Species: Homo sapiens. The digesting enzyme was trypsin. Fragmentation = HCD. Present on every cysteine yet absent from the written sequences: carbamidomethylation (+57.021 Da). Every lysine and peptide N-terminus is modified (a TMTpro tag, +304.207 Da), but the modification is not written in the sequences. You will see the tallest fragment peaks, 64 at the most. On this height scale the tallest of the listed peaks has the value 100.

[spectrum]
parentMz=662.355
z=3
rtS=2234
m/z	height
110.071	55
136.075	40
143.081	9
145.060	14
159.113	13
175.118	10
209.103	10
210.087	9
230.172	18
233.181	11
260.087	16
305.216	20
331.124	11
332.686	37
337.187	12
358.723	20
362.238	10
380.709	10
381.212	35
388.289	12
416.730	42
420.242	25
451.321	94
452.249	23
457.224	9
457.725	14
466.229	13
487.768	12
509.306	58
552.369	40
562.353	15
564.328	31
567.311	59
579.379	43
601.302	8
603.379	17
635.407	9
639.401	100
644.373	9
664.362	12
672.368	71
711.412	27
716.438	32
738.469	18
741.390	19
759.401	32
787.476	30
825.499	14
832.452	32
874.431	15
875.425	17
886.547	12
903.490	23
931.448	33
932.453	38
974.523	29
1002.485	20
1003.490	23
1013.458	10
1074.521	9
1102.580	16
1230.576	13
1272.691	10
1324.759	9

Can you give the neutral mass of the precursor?
The calculation (m/z − 1.00728) × 3 returns 1984.043 Da.

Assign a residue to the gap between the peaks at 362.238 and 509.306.
The spacing of 147.068 matches phenylalanine (F), whose residue mass is 147.068.

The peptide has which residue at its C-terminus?
Lysine, K.

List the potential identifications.
GFYSN(deam)GAASSVSTK
Match confidence: almost certain, 99%

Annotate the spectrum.
136.075  Y immonium
260.087  int. SN(deam)G
305.216  tag ion
331.124  int. SN(deam)GA
362.238  b1
451.321  y1
509.306  b2
552.369  y2
639.401  y3
644.373  a3
672.368  b3
738.469  y4
741.390  b4-H2O
759.401  b4
825.499  y5
874.431  b5
931.448  b6
932.453  b6 13C
1002.485  b7
1003.490  b7 13C